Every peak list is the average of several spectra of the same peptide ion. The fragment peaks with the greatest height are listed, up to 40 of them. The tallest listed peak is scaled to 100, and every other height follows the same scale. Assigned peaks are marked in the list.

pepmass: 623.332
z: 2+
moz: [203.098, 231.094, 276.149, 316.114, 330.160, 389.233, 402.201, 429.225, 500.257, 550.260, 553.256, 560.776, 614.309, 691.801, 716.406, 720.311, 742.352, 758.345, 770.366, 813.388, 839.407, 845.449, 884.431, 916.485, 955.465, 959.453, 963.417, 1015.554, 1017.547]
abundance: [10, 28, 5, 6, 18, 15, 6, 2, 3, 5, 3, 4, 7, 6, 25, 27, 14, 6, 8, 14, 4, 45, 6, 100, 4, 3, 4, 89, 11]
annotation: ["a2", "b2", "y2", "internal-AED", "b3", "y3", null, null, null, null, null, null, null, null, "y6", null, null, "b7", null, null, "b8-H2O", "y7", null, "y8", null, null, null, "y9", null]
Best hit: TEVAEDLVLEK (prob. 99%)
Modified residues: none
Intensity explained: 73%
Bond coverage: 7 of 10

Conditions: The sample was prepared from Zea mays. Ion dissociation was performed by CID.